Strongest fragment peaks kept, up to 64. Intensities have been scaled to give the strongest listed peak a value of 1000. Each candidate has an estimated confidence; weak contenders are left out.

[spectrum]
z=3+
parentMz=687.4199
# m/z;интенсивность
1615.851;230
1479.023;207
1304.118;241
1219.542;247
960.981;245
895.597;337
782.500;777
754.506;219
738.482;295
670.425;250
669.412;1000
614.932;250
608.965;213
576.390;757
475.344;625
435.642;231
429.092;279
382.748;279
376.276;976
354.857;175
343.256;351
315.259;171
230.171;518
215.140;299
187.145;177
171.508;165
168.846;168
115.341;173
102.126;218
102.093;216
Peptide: (tmt)-IPAGTILTLDM(ox)LTVK(tmt)
Reliability: 99%
Modifications: a TMT 6/10/11-plex tag on the N-terminus, oxidation on M11 and a TMT 6/10/11-plex tag on K15
Molecular formula: C88[13C]8H168N18[15N]2O26S
Precursor error: +0.5 ppm
Backbone bonds with an ion: 7 of 14
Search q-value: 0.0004
Residues the ladder does not order: P2-T5, T8-L12
Matched peaks:
187.145 internal TI-CO
215.140 internal TI
230.171 intact tag
315.259 a1+
343.256 b1+
376.276 y1+
475.344 y2+
576.390 y3+
669.412 b5+
754.506 a6+
782.500 b6+
895.597 b7+

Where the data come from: Sampled organism(s): Rattus norvegicus. The sample: strain: INS-1E; material: cell lysate; medium: Krebs-Ringer bicarbonate HEPES buffer; multiplexed conditions: high glucose 16.7 mM and low glucose 2.5 mM at 5, 30 and 60 min. Digestion protease: trypsin. The experiment used LTQ Orbitrap Elite as its mass spectrometer.